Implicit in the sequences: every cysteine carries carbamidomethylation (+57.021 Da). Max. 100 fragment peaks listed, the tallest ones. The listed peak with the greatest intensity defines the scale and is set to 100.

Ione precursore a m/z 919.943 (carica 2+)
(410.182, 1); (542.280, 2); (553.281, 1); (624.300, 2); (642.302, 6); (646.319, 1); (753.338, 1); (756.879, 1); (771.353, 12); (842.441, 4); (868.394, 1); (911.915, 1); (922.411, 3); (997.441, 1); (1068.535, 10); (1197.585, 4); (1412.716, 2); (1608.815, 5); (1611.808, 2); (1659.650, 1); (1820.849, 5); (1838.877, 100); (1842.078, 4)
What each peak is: 1838.877 = precursor, 771.353 = b7, 1068.535 = y9, 642.302 = b6, 842.441 = y7, 1197.585 = y10, 624.300 = b6-H2O, 542.280 = internal-PTK(hib)E, 997.441 = b9, 646.319 = y5, 753.338 = b7-H2O, 868.394 = b8, 756.879 = y12^2
Interpretation: GGDPTK(hib)EPEPVVHYDI (0.40); or other (0.60)
Observed mass: 1837.871 Da

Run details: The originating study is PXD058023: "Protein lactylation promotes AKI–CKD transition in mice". The sample was sourced from Mus musculus. Experimental condition: material: kidney. The enzyme used for digestion was trypsin. Which instrument? timsTOF Pro. Where isotope peaks gave a fragment's charge, it was converted to its singly charged m/z.